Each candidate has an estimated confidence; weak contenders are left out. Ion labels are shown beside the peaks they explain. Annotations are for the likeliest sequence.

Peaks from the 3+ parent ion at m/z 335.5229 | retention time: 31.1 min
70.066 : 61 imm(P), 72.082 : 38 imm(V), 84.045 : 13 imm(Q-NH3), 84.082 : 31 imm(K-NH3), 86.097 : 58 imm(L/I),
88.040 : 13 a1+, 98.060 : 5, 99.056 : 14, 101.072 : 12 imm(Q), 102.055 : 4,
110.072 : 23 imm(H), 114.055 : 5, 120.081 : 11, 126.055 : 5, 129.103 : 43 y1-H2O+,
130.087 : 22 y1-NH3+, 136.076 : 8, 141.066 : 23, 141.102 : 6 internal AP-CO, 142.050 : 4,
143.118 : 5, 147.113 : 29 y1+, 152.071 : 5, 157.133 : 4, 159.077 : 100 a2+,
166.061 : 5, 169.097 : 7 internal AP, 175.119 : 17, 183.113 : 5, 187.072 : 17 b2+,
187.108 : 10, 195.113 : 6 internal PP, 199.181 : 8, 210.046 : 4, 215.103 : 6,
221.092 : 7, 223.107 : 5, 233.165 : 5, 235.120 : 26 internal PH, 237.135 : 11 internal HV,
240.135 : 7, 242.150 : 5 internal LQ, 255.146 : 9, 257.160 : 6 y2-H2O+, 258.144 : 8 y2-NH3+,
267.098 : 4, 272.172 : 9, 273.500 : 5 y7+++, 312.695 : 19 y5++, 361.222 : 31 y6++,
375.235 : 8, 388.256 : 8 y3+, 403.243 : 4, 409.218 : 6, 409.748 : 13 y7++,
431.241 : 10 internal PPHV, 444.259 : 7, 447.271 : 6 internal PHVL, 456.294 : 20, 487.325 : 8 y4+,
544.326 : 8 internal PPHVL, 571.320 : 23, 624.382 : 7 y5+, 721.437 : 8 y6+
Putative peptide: DAPPHVLQK (0.99)
Modified residues: none
Formula: C45H73N13O13
Theoretical neutral mass: 1003.5451 Da
Precursor error: +1.8 ppm
Backbone bonds with an ion: 6 of 8
Source protein: Peptidase M3A/M3B catalytic domain-containing protein (eelo-2, O62512)
Order not fixed by the main ion series: D1-A2, L7-Q8

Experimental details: Species in the dataset: Caenorhabditis elegans and Homo sapiens. The sample was digested using trypsin. The instrument in this experiment was Q Exactive HF; ions were fragmented by HCD.